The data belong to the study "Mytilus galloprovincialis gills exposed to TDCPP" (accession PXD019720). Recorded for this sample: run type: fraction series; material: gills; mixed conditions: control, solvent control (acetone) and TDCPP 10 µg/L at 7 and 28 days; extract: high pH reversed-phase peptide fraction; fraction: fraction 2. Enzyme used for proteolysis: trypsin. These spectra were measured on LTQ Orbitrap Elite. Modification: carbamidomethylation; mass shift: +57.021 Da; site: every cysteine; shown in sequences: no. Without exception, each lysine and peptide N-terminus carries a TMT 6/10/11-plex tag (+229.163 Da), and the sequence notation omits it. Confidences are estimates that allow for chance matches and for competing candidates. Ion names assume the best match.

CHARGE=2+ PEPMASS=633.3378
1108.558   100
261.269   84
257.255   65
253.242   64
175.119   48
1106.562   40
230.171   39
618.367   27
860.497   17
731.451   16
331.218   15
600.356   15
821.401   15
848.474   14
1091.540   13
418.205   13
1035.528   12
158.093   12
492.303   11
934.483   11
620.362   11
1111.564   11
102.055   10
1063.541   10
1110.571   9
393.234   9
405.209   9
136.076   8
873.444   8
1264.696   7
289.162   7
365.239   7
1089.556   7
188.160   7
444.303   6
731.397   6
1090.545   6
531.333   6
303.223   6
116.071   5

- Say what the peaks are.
  175.119 is y1; 289.162 is y2; 418.205 is y3; 873.444 is y7; 393.234 is b1; 492.303 is b2; 620.362 is b3; 848.474 is b5; 158.093 is y1-NH3; 365.239 is a1; 102.055 is E immonium; 136.076 is Y immonium; 230.171 is intact tag

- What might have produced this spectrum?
  YVQLDENR (confidence 0.99)
Probable co-eluting peptide: TISSLETER, charge 2, m/z 632.85; its peaks: 405.209 is y3; 444.303 is b2; 531.333 is b3; 618.367 is b4; 731.451 is b5; 821.401 is y7; 860.497 is b6; 934.483 is y8